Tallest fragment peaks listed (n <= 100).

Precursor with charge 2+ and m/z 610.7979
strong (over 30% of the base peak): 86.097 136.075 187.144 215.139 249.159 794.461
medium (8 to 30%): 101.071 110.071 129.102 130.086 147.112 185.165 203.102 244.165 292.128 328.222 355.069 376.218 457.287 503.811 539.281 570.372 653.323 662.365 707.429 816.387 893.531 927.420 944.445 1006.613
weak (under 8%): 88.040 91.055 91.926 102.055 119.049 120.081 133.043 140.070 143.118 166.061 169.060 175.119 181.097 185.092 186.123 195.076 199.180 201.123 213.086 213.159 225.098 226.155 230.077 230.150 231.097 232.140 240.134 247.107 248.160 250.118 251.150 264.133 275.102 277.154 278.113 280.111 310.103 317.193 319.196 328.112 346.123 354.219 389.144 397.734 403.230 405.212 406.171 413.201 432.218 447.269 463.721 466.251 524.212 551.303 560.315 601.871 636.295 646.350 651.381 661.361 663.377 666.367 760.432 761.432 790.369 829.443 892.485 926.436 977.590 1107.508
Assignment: IYQYNYGATK
P(correct): 99%
Precursor error: -5.0 ppm
Share of listed intensity explained: 44%
Cleavages seen: 9 of 9
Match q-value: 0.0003
From protein: Bifunctional enzyme Fae/Hps (fae-hps, O27518)
Precursor neutral mass: 1219.581 Da
Residues whose order the peaks leave open: none
Peak assignments: imm. L/I 86.097; imm. Q 101.071; y1-H2O 129.102; y1-NH3 130.086; imm. Y 136.075; y1 147.112; y2-H2O 230.150; y2 248.160; a2 249.159; b2 277.154; int. YGA 292.128; y3 319.196; y4 376.218; b3 405.212; int. QYN 406.171; y8-H2O²⁺ 463.721; y5 539.281; y6-NH3 636.295; y6 653.323; y7 816.387; y8-H2O 926.436; y8-NH3 927.420; y8 944.445; y9 1107.508
Probably mixed in: TILVSHLGRPK [z=2] - b2 215.139; y2 244.165; b3 328.222; y4 457.287; y5 570.372; b6 651.381; y6 707.429; y7 794.461; y8 893.531; b9 977.590; y9 1006.613

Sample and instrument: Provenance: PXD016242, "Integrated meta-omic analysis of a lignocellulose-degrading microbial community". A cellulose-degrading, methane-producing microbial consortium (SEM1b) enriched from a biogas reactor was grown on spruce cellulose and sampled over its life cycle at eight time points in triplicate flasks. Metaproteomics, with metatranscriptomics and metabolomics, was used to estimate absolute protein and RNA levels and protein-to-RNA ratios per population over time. The sample: organism: SEM1b microbial consortium (Ruminiclostridium thermocellum, Coprothermobacter proteolyticus, Methanothermobacter thermautotrophicus and others); material: cells from culture; medium: spruce cellulose medium; time: 18 h. Protein cleavage by trypsin. Run on Q Exactive, fragmented with HCD.